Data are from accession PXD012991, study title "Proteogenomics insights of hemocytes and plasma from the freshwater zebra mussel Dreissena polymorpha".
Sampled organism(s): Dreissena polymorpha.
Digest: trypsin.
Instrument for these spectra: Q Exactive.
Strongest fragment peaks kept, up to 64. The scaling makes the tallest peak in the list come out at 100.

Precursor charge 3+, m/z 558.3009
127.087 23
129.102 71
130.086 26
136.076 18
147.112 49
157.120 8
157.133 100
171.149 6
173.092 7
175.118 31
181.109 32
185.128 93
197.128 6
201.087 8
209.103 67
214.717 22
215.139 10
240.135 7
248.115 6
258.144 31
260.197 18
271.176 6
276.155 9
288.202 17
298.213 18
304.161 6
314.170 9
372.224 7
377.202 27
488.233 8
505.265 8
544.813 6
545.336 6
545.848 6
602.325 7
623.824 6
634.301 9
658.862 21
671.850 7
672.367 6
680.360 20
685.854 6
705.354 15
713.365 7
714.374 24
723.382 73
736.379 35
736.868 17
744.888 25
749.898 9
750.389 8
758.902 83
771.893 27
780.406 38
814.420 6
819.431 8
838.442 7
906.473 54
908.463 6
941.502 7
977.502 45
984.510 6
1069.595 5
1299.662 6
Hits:
1) LAEIDRVK[Carbamyl]AEQTEK, 0.75
2) none of these, 0.25
Neutral mass: 1671.881 Da
Peak annotations: {"y1-H2O": 129.102, "y1-NH3": 130.086, "y1": 147.112, "a2": 157.133, "b2": 185.128, "y2-H2O": 258.144, "y2": 276.155, "b3": 314.170, "y3": 377.202, "y4-NH3": 488.233, "y4": 505.265, "y10++": 623.824, "y5": 634.301, "y11-NH3++": 671.850, "y11++": 680.360, "y12-NH3++": 736.379, "y12++": 744.888, "y13-NH3++": 771.893, "y13++": 780.406}